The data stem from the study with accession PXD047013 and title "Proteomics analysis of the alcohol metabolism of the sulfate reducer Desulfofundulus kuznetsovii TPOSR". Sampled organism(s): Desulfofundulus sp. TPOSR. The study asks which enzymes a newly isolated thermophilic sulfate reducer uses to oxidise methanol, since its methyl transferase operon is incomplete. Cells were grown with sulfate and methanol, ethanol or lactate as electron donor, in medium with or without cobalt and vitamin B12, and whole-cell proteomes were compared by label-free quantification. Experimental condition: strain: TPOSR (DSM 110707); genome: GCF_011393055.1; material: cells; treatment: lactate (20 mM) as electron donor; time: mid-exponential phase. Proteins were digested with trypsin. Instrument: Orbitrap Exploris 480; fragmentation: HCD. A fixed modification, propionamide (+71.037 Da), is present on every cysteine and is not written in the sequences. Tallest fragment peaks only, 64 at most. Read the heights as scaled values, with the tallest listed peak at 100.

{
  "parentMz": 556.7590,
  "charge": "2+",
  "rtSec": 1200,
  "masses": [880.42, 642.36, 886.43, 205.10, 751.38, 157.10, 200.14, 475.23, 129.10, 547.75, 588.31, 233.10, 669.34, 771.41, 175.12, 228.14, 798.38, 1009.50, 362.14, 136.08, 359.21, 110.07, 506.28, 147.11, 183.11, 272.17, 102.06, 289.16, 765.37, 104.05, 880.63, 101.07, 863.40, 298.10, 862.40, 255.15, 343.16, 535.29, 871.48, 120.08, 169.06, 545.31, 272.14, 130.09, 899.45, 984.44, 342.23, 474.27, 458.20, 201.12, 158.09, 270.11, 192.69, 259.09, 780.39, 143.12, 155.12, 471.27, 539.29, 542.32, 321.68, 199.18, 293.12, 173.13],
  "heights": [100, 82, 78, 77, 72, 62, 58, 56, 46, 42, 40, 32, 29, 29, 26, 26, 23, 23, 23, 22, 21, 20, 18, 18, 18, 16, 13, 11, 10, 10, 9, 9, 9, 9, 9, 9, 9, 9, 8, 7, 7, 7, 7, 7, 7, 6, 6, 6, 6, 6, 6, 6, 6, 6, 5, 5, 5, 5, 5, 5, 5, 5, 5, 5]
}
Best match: TMEYLGENR
Conf.: almost certain, 99%
PTMs: none; Calculated monoisotopic mass: 1111.4968 Da; Share of listed intensity explained: 39%; Cleavages seen: 6 of 8; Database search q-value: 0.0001; Protein: Elongation factor 4 (lepA, A0A1M6ABP5); Protein positions: 433-441; Observed mass: 1111.503 Da; Order taken from the database: T1-M2, G6-E7
Assigned peaks:
  175.12 y1
  289.16 y2
  475.23 y4
  588.31 y5
  751.38 y6
  880.42 y7
  233.10 b2
  362.14 b3
  158.09 y1-NH3
  272.14 y2-NH3
  458.20 y4-NH3
  862.40 y7-H2O
  205.10 a2
  293.12 int. EY
  102.06 E immonium
  104.05 M immonium
  136.08 Y immonium
  863.40 y7-H2O+i
Probably co-isolated: NLDEPALADR, 2+, precursor 557.28. Ions: b2 228.14, b3 343.16, y4 474.27, y5 545.31, y6 642.36, y7 771.41, y8 886.43